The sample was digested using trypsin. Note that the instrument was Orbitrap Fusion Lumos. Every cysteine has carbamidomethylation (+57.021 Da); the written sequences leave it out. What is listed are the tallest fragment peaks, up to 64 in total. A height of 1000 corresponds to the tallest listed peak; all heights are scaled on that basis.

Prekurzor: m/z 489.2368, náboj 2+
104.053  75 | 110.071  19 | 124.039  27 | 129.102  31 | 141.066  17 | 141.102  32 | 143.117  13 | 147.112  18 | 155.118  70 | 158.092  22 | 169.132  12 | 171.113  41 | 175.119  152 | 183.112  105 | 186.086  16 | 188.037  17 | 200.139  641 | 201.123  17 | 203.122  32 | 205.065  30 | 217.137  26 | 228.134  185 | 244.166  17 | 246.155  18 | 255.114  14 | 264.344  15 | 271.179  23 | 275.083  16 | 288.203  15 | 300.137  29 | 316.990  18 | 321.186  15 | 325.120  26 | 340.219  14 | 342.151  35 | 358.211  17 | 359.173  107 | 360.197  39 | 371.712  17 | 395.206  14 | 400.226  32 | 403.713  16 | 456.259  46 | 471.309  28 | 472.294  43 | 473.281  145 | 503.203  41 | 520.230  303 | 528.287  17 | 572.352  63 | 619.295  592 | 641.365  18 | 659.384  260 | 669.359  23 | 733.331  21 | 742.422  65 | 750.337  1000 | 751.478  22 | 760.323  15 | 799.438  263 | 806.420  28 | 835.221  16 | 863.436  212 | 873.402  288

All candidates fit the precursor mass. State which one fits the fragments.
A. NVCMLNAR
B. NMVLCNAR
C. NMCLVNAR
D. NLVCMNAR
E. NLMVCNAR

NLMVCNAR, listed as E. The b and y ion matches total 5 for A, 5 for B, 5 for C, 6 for D and 8 for E.

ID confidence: high
Fragment matches:
m/z 175.119: y1
m/z 246.155: y2
m/z 360.197: y3
m/z 520.230: y4
m/z 619.295: y5
m/z 750.337: y6
m/z 228.134: b2
m/z 359.173: b3
m/z 158.092: y1-NH3
m/z 503.203: y4-NH3
m/z 342.151: b3-NH3
m/z 200.139: a2
m/z 186.086: NA internal
m/z 275.083: CN internal
m/z 104.053: Imm-M
Probably mixed in: IGM(ox)SVNAIR, charge 2, m/z 488.77; its peaks: b2 171.113, y2 288.203, y4 473.281, y5 572.352, y6 659.384, y7 806.420, y8 863.436